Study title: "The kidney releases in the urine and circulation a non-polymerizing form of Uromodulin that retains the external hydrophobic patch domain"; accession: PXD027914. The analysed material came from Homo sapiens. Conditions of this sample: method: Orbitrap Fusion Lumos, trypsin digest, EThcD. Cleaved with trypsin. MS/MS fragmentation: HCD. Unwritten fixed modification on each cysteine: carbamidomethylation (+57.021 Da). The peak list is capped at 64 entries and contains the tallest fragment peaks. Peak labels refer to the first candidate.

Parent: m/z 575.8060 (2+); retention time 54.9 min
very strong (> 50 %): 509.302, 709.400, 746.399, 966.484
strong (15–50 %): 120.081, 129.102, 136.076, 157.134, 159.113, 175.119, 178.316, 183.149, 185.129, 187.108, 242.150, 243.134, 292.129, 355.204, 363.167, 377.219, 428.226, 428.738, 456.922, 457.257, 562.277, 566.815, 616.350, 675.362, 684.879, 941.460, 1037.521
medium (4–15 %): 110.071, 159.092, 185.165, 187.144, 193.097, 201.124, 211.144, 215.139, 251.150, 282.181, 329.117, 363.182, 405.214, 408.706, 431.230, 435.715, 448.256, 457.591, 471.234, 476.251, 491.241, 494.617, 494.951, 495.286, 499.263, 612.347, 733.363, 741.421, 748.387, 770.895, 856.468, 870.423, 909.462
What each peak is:
m/z 175.119: y1+ +R
m/z 363.182: y3+ +MG
m/z 491.241: y4+ +Q
m/z 562.277: y5+ +A
m/z 675.362: y6+ +L
m/z 746.399: y7+ +A
m/z 909.462: y8+ +Y
m/z 966.484: y9+ +G
m/z 1037.521: y10+ +A
m/z 185.129: b2+ +IA
m/z 242.150: b3+ +G
m/z 405.214: b4+ +Y
m/z 476.251: b5+ +A
m/z 157.134: a2+
m/z 377.219: a4+
m/z 448.256: a5+
m/z 292.129: internal AGY
m/z 363.167: internal AGYA
m/z 136.076: Y immonium
Peptide candidates: {"IAGYALAQMGR": "confident, 99%"}
Mods: none; Molecular formula: C50H83N15O14S; Mass error: +0.9 ppm; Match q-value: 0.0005; Taxon: Homo sapiens; Neutral mass: 1149.597 Da; Cleavage: one end was not made by the enzyme; Order not shown by the fragments: M9-G10